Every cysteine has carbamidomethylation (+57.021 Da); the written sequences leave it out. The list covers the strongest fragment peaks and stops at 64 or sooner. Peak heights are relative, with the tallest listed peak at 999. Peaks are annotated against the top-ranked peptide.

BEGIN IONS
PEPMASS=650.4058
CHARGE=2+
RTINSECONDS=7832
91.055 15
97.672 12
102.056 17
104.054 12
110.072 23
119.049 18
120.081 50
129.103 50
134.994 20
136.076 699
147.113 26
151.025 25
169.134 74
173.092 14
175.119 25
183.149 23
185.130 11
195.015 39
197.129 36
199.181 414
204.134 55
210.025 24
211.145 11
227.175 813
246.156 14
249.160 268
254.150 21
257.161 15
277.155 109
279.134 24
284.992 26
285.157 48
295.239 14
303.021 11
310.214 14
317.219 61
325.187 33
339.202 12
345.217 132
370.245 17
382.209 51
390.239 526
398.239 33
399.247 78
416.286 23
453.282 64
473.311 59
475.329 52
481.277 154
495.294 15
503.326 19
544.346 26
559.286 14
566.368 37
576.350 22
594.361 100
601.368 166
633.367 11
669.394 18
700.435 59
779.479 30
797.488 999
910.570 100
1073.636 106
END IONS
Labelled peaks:
mz,ion
147.113,y1
204.134,y2
317.219,y3
416.286,y4
473.311,y5
544.346,y6
601.368,y7
700.435,y8
797.488,y9
399.247,y9²⁺
910.570,y10
1073.636,y11
227.175,b2
390.239,b3
503.326,b4
129.103,y1-H2O
199.181,a2
475.329,a4
169.134,int PV-CO
183.149,int IP-CO
197.129,int PV
211.145,int IP
249.160,int LY-CO
254.150,int PVG
277.155,int LY
285.157,int VGAG
310.214,int IPV
325.187,int PVGA
382.209,int PVGAG
481.277,int PVGAGV
136.076,imm(Y)
Assignment: LLYIPVGAGVLGK
Probability correct: 99%
Close rivals: none close
Modifications: none
Calculated monoisotopic mass: 1298.7962 Da
Precursor error: +0.6 ppm
Share of listed intensity explained: 85%
Bonds covered: 11 of 12
Protein match: ATPase alpha subunit (LtaPh_0505031, A0A640K8A1)
Residues: 114-126

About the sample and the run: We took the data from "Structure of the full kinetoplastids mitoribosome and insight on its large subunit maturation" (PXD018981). Species in the dataset: Leishmania tarentolae and Trypanosoma cruzi cruzi. The digest was prepared with trypsin. For these measurements the instrument was Q Exactive.